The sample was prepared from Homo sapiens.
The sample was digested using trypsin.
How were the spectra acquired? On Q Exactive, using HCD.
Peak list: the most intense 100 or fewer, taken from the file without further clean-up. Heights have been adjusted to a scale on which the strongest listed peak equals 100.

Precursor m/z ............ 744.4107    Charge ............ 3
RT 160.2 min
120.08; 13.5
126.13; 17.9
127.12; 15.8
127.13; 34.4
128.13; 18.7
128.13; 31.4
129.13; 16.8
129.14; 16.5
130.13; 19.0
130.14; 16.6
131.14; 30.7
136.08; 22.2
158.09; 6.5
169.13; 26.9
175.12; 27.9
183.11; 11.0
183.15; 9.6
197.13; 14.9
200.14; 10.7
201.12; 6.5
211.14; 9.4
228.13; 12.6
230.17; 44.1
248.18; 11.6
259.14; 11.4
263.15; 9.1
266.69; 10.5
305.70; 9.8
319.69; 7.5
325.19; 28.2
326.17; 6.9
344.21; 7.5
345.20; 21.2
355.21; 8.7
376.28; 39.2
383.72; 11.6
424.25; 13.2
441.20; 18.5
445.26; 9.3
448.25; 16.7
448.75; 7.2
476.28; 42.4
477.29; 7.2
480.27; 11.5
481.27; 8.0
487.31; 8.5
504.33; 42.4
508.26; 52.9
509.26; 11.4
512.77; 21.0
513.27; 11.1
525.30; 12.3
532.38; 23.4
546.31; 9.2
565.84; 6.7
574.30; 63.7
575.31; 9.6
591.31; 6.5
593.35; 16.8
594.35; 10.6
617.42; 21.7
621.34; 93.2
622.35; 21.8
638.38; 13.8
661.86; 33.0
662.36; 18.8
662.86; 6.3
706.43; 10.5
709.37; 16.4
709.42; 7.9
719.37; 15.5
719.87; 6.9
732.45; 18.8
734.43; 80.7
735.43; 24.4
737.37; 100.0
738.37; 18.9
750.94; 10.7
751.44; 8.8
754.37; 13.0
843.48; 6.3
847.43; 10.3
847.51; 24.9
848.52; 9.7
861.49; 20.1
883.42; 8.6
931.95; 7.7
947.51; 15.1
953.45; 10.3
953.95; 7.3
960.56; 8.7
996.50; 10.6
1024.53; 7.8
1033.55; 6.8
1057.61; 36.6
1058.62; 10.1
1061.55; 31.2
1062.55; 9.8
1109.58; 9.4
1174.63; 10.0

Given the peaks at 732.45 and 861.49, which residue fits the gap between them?
It works out to 129.04, which fits glutamate (E) (residue mass 129.04).

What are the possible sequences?
[TMT6plex]-NTEYPLNLPVEDIQK[TMT6plex], 90%

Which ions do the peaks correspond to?
126.13  tag reporter
127.12  tag reporter
127.13  tag reporter
128.13  tag reporter
128.13  tag reporter
129.13  tag reporter
129.14  tag reporter
130.13  tag reporter
130.14  tag reporter
131.14  tag reporter
136.08  imm Y
230.17  intact tag
325.19  int PLN
326.17  int PVE
344.21  b(1)
376.28  y(1)
441.20  int PVED
445.26  b(2)
487.31  y(2)-NH3
504.33  y(2)
546.31  a(3)
574.30  b(3)
575.31  b(3) 13C
617.42  y(3)
709.37  a(4)
732.45  y(4)
737.37  b(4)
738.37  b(4) 13C
843.48  y(5)-H2O
861.49  y(5)
947.51  b(6)
960.56  y(6)
1033.55  a(7)
1057.61  y(7)
1058.62  y(7) 13C
1061.55  b(7)
1062.55  b(7) 13C
1174.63  b(8)